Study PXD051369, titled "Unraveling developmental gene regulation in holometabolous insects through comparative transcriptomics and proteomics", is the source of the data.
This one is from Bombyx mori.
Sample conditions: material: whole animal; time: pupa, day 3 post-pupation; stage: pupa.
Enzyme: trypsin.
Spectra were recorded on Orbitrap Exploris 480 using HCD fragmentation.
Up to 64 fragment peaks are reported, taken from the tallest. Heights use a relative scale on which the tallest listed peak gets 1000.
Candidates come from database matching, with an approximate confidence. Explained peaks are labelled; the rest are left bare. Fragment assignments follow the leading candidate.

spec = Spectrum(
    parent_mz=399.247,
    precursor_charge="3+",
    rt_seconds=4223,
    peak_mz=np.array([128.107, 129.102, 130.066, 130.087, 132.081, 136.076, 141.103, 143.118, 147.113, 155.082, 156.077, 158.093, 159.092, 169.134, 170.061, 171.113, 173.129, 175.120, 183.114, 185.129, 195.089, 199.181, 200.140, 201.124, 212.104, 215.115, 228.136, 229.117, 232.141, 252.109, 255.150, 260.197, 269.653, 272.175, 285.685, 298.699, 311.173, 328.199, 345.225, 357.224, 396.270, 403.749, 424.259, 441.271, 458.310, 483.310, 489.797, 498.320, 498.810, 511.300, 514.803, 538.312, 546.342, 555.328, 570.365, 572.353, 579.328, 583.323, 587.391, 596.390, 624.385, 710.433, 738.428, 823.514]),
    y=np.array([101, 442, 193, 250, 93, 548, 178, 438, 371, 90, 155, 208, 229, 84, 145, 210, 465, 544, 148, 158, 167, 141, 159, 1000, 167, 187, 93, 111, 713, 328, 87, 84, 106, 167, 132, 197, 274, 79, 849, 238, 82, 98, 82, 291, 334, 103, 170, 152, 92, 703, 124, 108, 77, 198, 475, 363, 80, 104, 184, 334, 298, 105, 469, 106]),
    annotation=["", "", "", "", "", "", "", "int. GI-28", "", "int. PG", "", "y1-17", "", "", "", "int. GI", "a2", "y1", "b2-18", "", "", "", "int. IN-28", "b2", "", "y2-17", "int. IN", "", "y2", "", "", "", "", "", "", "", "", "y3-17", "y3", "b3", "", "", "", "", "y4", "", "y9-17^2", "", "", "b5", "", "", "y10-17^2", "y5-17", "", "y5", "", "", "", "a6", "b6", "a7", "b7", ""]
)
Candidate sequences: {"SLRPGINLLGR": "secure"}
Modified residues: none
Chemical formula: C52H94N18O14
Share of listed intensity explained: 55%
Protein: rRNA biogenesis protein RRP5 (A0A8R2AI33)
Species: Bombyx mori
Precursor neutral mass: 1194.719 Da
Stretches of unproven order: S1-L2, P4-G5